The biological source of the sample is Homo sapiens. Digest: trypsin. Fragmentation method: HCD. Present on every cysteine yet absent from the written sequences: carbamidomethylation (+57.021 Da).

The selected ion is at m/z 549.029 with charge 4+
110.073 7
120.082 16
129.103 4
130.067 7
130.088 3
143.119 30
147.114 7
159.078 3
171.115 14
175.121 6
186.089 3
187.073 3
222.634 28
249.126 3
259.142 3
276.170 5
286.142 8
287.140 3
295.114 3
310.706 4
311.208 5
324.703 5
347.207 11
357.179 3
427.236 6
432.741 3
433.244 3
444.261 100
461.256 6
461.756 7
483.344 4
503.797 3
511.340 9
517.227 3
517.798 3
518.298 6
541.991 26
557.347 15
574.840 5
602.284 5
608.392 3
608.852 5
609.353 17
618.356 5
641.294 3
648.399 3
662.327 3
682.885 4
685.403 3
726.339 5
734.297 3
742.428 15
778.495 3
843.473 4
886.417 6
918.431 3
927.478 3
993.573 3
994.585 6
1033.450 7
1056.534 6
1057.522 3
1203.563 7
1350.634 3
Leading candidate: AVDALDRWEM(ox)FTGQLPATR
Confidence in the match: firm
Next best: none found
Mods: oxidation on M10 | Formula: C96H149N27O30S | Theoretical neutral mass: 2192.0684 Da | Intensity explained: 60% | Backbone bonds with an ion: 13 of 18 | From protein: Archaemetzincin-1 (AMZ1, Q400G9) | Position in protein: 433-451 | Protein's organism: Homo sapiens | Precursor neutral mass: 2192.087 Da | Order taken from the database: A1-V2, L5-W8, E9-M10
Identified fragments: 175.121 is y1, 276.170 is y2, 347.207 is y3, 444.261 is y4, 222.634 is y4++, 557.347 is y5, 685.403 is y6, 742.428 is y7, 843.473 is y8, 171.115 is b2, 286.142 is b3, 357.179 is b4, 927.478 is b8, 1203.563 is b10, 602.284 is b10++, 1350.634 is b11, 726.339 is b12++, 259.142 is y2-NH3, 427.236 is y4-NH3, 143.119 is a2, 159.078 is int. TG, 186.089 is int. GQ, 187.073 is int. DA, 249.126 is int. FT, 287.140 is int. TGQ, 295.114 is int. M(ox)F, 120.082 is imm(F)